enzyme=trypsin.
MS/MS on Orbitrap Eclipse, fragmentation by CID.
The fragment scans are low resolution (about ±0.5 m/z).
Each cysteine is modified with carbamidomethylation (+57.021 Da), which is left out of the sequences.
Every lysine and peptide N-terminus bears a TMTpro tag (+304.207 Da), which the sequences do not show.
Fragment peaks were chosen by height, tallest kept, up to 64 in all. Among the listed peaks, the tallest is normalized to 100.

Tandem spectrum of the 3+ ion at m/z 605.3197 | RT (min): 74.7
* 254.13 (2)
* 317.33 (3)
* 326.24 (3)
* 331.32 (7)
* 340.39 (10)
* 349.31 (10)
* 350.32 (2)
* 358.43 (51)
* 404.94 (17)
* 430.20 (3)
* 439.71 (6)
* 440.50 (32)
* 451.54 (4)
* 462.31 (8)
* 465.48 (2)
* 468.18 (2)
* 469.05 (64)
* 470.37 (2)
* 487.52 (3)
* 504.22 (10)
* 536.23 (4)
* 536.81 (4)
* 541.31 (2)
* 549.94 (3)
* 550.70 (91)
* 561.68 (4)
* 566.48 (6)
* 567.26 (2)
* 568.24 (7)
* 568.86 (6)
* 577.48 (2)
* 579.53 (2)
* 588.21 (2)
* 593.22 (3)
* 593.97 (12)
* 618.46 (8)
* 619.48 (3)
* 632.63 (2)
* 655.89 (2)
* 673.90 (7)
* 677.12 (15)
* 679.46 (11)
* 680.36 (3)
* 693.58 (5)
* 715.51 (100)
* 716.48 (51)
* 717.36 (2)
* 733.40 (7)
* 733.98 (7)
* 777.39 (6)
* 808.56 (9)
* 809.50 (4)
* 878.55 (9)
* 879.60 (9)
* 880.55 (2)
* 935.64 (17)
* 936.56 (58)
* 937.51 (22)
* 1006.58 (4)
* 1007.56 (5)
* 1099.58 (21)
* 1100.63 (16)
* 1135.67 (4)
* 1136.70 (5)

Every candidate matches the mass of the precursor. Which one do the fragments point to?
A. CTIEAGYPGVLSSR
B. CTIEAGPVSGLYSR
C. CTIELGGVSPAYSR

A
Totals of matched b and y ions: 21 for A, 14 for B and 11 for C.

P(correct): 0.99
Identified fragments:
b3 2+ 340.39
y3 349.31
y3 iso1 350.32
y7 2+ 358.43
b4 2+ 404.94
y4 462.31
b1 465.48
y10 2+ 504.22
b7 2+ 550.70
b2 566.48
y6 618.46
y6 iso1 619.48
b10 2+ 677.12
b3 679.46
b3 iso1 680.36
y7 715.51
y7 iso1 716.48
b11 2+ 733.40
b4 808.56
b4 iso1 809.50
y8 878.55
b5 879.60
b5 iso1 880.55
y9 935.64
b6 936.56
b6 iso1 937.51
y10 1006.58
b7 1099.58
b7 iso1 1100.63
y11 1135.67